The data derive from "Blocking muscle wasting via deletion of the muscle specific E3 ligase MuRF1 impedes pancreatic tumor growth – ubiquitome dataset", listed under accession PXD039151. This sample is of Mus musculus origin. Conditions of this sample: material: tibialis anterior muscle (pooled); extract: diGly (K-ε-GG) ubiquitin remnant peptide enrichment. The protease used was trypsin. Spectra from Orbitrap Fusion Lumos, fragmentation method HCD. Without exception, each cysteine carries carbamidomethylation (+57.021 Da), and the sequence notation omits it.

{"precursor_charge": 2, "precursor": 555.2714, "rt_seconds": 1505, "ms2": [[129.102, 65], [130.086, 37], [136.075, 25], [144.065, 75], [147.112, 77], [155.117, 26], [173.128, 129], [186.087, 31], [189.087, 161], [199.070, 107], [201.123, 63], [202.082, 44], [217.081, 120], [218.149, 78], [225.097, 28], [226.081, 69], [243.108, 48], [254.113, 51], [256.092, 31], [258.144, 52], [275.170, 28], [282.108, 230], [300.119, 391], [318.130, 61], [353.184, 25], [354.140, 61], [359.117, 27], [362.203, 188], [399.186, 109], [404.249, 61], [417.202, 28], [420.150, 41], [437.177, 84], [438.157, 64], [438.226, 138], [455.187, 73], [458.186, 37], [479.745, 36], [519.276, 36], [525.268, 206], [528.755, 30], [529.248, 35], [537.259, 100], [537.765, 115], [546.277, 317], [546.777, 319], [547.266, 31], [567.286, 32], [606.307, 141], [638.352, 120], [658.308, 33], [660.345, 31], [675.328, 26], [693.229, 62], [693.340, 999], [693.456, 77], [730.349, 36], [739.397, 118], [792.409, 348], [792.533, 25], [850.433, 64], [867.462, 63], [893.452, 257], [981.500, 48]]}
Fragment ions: y_1 = 147.112, y_2 = 218.149, y_4 = 404.249, y_5 = 519.276, y_6 = 606.307, y_7 = 693.340, y_8 = 792.409, y_9 = 893.452, b_2 = 217.081, b_3 = 318.130, b_4 = 417.202, y_1-H2O = 129.102, y_1-NH3 = 130.086, y_2-NH3 = 201.123, y_7-H2O = 675.328, y_9-H2O^2 = 438.226, b_2-H2O = 199.070, b_3-H2O = 300.119, b_4-H2O = 399.186, a_2 = 189.087, int. SVA = 258.144
Putative IDs:
- DTTVSSDSVAK (confidence 0.99)
Modified residues: none | Molecular formula: C44H76N12O21 | Bond coverage: 8 of 10 | Organism: Mus musculus | Neutral mass: 1108.528 Da | Order not fixed by the main ion series: D1-T2, S8-V9
Likely also present: QNQTLYSQK, 2+, precursor 555.28. Ions: b_2 = 243.108, y_2 = 275.170, y_3 = 362.203, y_4 = 525.268, y_5 = 638.352, y_6 = 739.397, y_8 = 981.500